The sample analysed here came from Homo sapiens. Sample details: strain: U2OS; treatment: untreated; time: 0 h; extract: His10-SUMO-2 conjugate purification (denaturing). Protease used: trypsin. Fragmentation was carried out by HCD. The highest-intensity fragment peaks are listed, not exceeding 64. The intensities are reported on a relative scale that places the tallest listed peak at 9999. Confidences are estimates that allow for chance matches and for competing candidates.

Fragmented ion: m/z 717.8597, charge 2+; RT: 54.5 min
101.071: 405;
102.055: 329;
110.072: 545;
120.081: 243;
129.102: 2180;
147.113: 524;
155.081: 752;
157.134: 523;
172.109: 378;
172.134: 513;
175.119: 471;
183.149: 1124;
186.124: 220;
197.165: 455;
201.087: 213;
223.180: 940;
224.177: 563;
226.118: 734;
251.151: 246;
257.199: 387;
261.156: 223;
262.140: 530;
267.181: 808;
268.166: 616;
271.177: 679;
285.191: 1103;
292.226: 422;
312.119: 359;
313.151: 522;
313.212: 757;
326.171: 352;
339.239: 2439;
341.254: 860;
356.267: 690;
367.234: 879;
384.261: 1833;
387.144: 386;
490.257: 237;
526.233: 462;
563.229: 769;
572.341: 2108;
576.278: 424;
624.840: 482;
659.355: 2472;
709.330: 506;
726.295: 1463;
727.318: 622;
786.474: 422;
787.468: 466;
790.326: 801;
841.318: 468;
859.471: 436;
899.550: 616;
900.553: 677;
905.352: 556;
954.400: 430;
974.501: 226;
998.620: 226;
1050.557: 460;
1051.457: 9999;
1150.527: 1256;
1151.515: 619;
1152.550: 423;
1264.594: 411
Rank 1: [Carbamyl]-KLVPLDYGEDDK
Posterior probability: 0.99
Lower-ranked matches: none
Mods: carbamylation on the N-terminus | Intensity explained: 48% | Bonds covered: 9 of 11 | Protein match: RNA-binding protein 25 (RBM25, P49756) | Organism: Homo sapiens | Neutral mass: 1433.705 Da | Residues the ladder does not order: G8-D10
Annotation: y1 (147.113), y2 (262.140), y5 (563.229), y6 (726.295), y7 (841.318), y8 (954.400), y9 (1051.457), y9(2+) (526.233), y10 (1150.527), b1 (172.109), b2 (285.191), b3 (384.261), y1-18 (129.102), b2-18 (267.181), b2-17 (268.166), b3-17 (367.234), a2 (257.199), a3 (356.267), internal PLD (326.171), imm(E) (102.055)